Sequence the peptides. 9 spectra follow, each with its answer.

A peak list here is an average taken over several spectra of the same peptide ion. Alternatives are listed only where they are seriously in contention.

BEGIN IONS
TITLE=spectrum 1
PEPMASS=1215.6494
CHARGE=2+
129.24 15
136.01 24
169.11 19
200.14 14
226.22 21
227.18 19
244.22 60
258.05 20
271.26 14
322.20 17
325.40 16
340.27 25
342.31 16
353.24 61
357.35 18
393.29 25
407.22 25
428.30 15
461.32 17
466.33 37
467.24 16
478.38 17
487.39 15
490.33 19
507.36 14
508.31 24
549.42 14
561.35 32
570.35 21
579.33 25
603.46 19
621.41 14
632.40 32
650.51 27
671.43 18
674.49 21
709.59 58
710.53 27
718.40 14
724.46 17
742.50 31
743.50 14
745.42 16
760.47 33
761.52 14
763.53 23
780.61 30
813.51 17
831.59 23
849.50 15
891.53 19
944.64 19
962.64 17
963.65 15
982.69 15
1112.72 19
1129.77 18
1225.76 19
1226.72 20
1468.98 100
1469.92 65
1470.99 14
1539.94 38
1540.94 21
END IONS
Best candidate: ITGYADAAQAPELFTTAPALAIPK
How sure: 0.90
Peak assignments:
357.35 → y3
428.30 → y4
709.59 → y7
780.61 → y8
982.69 → y10
1129.77 → y11
1468.98 → y14
1539.94 → y15
621.41 → b6
891.53 → b9
962.64 → b10
129.24 → y1-H2O
226.22 → y2-H2O
340.27 → y3-NH3
1112.72 → y11-NH3
603.46 → b6-H2O
674.49 → b7-H2O
745.42 → b8-H2O
944.64 → b10-H2O
478.38 → a5
244.22 → y2 or a3
763.53 → b8 or y8-NH3
710.53 → y7 iso1
1469.92 → y14 iso1
1540.94 → y15 iso1

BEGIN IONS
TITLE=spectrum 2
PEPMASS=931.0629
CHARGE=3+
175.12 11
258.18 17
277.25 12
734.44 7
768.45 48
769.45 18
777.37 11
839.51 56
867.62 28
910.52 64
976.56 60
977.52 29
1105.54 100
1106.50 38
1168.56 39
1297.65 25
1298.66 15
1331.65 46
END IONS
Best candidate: GERLEFEDEPEYEEEAAVDYDEK
How sure: 0.90
Peak assignments:
768.45 → y6
839.51 → y7
910.52 → y8
1168.56 → y10
1297.65 → y11
976.56 → b8
1105.54 → b9
1331.65 → b11
258.18 → y2-H2O
769.45 → y6 iso1
977.52 → b8 iso1
1106.50 → b9 iso1
1298.66 → y11 iso1

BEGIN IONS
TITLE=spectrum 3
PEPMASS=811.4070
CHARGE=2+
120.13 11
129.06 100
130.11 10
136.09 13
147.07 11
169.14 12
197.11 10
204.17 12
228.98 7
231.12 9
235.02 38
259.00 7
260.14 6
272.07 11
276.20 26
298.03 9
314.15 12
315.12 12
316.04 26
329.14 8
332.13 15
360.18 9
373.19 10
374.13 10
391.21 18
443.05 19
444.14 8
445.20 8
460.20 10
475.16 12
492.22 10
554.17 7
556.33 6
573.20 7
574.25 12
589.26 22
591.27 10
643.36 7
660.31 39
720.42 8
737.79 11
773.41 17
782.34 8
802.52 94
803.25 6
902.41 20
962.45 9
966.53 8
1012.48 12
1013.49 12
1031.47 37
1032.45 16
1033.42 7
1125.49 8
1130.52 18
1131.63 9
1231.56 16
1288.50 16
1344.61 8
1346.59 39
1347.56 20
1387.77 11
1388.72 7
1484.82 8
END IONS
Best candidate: FKDTVEEIAEQQGK
How sure: 0.99
Peak assignments:
147.07 → y1
204.17 → y2
332.13 → y3
460.20 → y4
589.26 → y5
660.31 → y6
773.41 → y7
902.41 → y8
1031.47 → y9
1130.52 → y10
1231.56 → y11
1346.59 → y12
737.79 → y13 2+
276.20 → b2
391.21 → b3
492.22 → b4
591.27 → b5
720.42 → b6
962.45 → b8
129.06 → y1-H2O
314.15 → y3-H2O
643.36 → y6-NH3
1013.49 → y9-H2O
259.00 → b2-NH3
373.19 → b3-H2O
374.13 → b3-NH3
475.16 → b4-NH3
573.20 → b5-H2O
574.25 → b5-NH3
802.52 → precursor-H2O 2+
1032.45 → y9 iso1
1131.63 → y10 iso1
1347.56 → y12 iso1

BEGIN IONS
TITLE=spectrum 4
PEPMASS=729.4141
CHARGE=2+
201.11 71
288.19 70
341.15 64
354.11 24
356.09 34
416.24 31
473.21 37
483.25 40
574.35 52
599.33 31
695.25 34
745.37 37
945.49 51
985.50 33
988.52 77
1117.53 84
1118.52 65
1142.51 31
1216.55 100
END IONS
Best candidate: KLVEGIEDTVGIGK
How sure: 0.90
Peak assignments:
473.21 → y5
574.35 → y6
988.52 → y10
1117.53 → y11
1216.55 → y12
341.15 → b3
985.50 → b9
1118.52 → y11 iso1

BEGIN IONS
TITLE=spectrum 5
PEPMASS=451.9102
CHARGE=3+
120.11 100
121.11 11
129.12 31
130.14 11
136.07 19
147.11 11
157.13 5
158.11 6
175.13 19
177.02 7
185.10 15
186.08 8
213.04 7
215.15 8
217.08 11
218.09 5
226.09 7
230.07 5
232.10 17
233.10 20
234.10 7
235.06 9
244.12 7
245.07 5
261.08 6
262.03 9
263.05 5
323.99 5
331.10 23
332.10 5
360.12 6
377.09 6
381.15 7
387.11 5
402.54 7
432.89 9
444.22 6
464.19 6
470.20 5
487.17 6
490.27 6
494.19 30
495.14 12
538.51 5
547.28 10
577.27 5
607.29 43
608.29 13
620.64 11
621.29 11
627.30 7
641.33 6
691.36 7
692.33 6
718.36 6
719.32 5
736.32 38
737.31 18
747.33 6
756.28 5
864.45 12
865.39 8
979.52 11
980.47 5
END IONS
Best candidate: IFNDKELYVGR
How sure: 0.99
Peak assignments:
175.13 → y1
232.10 → y2
331.10 → y3
494.19 → y4
607.29 → y5
736.32 → y6
864.45 → y7
432.89 → y7 2+
979.52 → y8
547.28 → y9 2+
620.64 → y10 2+
261.08 → b2
747.33 → b6
215.15 → y2-NH3
718.36 → y6-H2O
233.10 → a2
120.11 → Imm-F
136.07 → Imm-Y
495.14 → y4 iso1
608.29 → y5 iso1
737.31 → y6 iso1
865.39 → y7 iso1
980.47 → y8 iso1

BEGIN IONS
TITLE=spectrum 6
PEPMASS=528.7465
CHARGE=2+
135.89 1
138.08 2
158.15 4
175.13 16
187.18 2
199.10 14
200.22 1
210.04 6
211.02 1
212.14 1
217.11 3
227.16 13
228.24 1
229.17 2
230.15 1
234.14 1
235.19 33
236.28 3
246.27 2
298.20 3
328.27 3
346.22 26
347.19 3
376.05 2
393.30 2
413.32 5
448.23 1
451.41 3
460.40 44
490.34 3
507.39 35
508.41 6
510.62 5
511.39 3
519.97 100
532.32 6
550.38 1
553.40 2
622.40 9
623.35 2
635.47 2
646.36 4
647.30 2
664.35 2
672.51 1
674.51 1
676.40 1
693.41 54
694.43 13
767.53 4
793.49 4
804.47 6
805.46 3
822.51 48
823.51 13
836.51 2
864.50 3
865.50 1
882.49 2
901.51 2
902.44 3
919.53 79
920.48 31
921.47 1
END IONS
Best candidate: HPEADNFAR
How sure: 0.99
Peak assignments:
175.13 → y1
246.27 → y2
393.30 → y3
507.39 → y4
622.40 → y5
693.41 → y6
822.51 → y7
919.53 → y8
460.40 → y8 2+
235.19 → b2
664.35 → b6
882.49 → b8
158.15 → y1-NH3
229.17 → y2-NH3
490.34 → y4-NH3
804.47 → y7-H2O
901.51 → y8-H2O
902.44 → y8-NH3
217.11 → b2-H2O
346.22 → b3-H2O
532.32 → b5-H2O
646.36 → b6-H2O
793.49 → b7-H2O
864.50 → b8-H2O
519.97 → precursor-H2O 2+
508.41 → y4 iso1
623.35 → y5 iso1
694.43 → y6 iso1
823.51 → y7 iso1
920.48 → y8 iso1

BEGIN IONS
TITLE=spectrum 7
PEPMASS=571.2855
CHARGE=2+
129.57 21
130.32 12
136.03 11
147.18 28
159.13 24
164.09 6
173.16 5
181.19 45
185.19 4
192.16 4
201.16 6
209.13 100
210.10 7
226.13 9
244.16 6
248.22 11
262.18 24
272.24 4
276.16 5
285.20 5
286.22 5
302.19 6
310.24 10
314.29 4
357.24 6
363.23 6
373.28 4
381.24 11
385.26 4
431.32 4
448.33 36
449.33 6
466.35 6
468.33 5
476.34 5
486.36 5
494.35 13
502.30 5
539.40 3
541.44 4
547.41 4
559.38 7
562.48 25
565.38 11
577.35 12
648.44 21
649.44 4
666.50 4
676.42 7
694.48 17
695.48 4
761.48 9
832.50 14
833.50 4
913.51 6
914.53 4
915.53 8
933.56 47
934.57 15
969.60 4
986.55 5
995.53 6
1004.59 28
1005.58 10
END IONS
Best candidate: HATAIAEWDK
How sure: 0.99
Peak assignments:
147.18 → y1
262.18 → y2
448.33 → y3
577.35 → y4
648.44 → y5
761.48 → y6
832.50 → y7
933.56 → y8
1004.59 → y9
209.13 → b2
310.24 → b3
381.24 → b4
494.35 → b5
565.38 → b6
694.48 → b7
995.53 → b9
244.16 → y2-H2O
431.32 → y3-NH3
559.38 → y4-H2O
915.53 → y8-H2O
986.55 → y9-H2O
363.23 → b4-H2O
476.34 → b5-H2O
547.41 → b6-H2O
676.42 → b7-H2O
181.19 → a2
466.35 → a5
562.48 → precursor-H2O 2+
159.13 → Imm-W
449.33 → y3 iso1
649.44 → y5 iso1
695.48 → b7 iso1
833.50 → y7 iso1
934.57 → y8 iso1
1005.58 → y9 iso1

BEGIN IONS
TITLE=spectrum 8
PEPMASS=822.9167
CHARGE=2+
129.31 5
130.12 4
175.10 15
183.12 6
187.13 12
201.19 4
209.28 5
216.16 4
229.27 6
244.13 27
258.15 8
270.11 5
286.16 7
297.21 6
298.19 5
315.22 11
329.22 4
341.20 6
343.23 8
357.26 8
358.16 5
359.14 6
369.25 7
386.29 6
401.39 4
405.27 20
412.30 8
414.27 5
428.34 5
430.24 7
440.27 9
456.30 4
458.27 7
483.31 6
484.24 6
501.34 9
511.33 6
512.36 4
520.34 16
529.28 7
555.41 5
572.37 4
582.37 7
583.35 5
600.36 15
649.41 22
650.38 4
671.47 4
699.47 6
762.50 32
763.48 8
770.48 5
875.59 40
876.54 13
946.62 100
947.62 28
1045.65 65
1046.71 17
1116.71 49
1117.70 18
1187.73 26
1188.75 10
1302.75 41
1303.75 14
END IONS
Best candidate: GGEVDAAVALLEDMVR
How sure: 0.99
Peak assignments:
175.10 → y1
405.27 → y3
520.34 → y4
649.41 → y5
762.50 → y6
875.59 → y7
946.62 → y8
1045.65 → y9
1116.71 → y10
1187.73 → y11
1302.75 → y12
244.13 → b3
343.23 → b4
458.27 → b5
529.28 → b6
600.36 → b7
699.47 → b8
770.48 → b9
440.27 → b5-H2O
511.33 → b6-H2O
582.37 → b7-H2O
216.16 → a3
315.22 → a4
430.24 → a5
501.34 → a6
572.37 → a7
671.47 → a8
650.38 → y5 iso1
763.48 → y6 iso1
876.54 → y7 iso1
947.62 → y8 iso1
1046.71 → y9 iso1
1117.70 → y10 iso1
1188.75 → y11 iso1
1303.75 → y12 iso1

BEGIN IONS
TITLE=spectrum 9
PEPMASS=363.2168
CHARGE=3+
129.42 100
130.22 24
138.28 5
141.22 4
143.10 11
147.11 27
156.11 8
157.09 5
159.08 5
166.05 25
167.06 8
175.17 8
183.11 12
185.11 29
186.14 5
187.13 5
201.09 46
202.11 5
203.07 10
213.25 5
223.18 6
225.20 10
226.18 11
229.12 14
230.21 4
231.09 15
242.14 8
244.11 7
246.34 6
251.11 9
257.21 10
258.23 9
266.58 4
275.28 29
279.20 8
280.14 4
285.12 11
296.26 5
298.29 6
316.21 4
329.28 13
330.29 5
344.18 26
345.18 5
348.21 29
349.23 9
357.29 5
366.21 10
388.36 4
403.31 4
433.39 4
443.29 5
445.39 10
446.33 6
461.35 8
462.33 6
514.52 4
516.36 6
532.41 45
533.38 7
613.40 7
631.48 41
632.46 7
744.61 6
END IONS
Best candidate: IDDIVSGIKK
How sure: 0.99
Peak assignments:
147.11 → y1
275.28 → y2
388.36 → y3
445.39 → y4
532.41 → y5
631.48 → y6
744.61 → y7
229.12 → b2
344.18 → b3
257.21 → y2-H2O
201.09 → a2
533.38 → y5 iso1
632.46 → y6 iso1

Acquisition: The sample under study is from Zea mays. Fragment ions were generated by HCD. Fragment masses are of low resolution, good to about 0.5 m/z.